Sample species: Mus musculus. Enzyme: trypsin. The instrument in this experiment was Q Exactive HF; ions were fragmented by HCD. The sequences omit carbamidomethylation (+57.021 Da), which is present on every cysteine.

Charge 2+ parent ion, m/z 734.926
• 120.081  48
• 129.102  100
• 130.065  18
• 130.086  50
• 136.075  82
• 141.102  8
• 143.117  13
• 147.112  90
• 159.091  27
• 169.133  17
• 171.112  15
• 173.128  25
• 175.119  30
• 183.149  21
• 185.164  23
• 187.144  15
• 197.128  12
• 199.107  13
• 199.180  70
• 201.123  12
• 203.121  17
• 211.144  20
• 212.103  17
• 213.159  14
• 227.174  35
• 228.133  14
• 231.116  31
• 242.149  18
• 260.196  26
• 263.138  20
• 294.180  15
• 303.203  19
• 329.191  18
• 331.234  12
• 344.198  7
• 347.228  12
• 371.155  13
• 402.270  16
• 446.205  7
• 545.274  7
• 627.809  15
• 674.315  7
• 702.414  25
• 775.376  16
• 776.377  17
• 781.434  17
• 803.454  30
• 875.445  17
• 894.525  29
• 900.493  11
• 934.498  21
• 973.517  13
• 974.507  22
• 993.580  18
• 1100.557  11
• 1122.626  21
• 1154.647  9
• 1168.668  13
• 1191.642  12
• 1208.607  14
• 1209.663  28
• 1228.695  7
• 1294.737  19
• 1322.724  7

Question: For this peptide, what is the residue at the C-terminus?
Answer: Lysine, symbol K.

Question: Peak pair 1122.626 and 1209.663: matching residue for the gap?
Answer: The gap equals 87.037 and corresponds to serine (S), which has a residue mass of 87.032.

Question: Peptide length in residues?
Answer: It contains 12 residues.

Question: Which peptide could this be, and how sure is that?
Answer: VIRPEWIVESIK, high

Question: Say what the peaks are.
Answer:
129.102  y1-H2O
130.086  y1-NH3
147.112  y1
159.091  Imm-W
185.164  a2
213.159  b2
260.196  y2
347.228  y3
781.434  b6
894.525  b7
993.580  b8
1122.626  b9
1191.642  b10-H2O
1209.663  b10

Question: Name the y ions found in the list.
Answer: y1, y2 and y3.

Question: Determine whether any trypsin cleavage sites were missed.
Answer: No.

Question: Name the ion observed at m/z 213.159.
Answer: m/z 213.159 is assigned as b2, that is, the first 2 residues (VI), charge 1+.

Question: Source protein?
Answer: DNA repair protein REV1 (Rev1, Q920Q2), residues 108 to 119.